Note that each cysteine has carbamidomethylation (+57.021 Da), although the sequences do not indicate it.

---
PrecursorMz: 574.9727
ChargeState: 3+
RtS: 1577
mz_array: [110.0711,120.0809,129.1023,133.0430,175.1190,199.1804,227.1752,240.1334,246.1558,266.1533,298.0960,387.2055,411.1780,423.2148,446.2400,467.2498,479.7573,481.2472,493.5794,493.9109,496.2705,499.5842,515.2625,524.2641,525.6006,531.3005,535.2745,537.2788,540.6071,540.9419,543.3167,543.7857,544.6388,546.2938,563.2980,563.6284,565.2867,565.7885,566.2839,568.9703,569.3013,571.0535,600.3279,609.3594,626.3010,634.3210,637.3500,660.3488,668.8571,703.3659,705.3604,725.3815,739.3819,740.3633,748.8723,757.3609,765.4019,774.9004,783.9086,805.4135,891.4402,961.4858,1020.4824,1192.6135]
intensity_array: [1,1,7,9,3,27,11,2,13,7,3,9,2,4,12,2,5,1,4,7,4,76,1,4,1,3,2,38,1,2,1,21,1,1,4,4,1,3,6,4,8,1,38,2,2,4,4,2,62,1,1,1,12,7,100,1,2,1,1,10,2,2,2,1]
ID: LLCHLQLAQDREAR, 99%
Chemical formula: C72H123N25O22S; Theoretical neutral mass: 1721.8995 Da; Mass error: -1.9 ppm; Explained intensity: 88%; Bonds covered: 10 of 13; Precursor neutral mass: 1721.896 Da; Order taken from the database: A8-D10, R11-E12
Fragment assignments: 110.0711 -> H immonium; 133.0430 -> C(cam) immonium; 175.1190 -> y1; 199.1804 -> a2; 227.1752 -> b2; 246.1558 -> y2; 266.1533 -> y4^2+; 298.0960 -> int CH; 387.2055 -> b3; 411.1780 -> int LCH; 423.2148 -> y7^2+; 446.2400 -> y11^3+; 479.7573 -> y8^2+; 496.2705 -> a4; 499.5842 -> y12^3+; 524.2641 -> b4; 531.3005 -> y4; 535.2745 -> y9-NH3^2+; 537.2788 -> y13^3+; 543.7857 -> y9^2+; 568.9703 -> precursor-H2O^3+; 569.3013 -> precursor-NH3^3+; 600.3279 -> y10^2+; 637.3500 -> b5; 660.3488 -> y11-NH3^2+; 668.8571 -> y11^2+; 739.3819 -> b12^2+; 740.3633 -> y12-NH3^2+; 748.8723 -> y12^2+; 757.3609 -> y6-NH3; 765.4019 -> b6; 774.9004 -> b13^2+; 805.4135 -> y13^2+; 1192.6135 -> b10

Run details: Conditions of this sample: run type: standard. Fragmentation method: HCD. These are synthetic peptides, not a digest.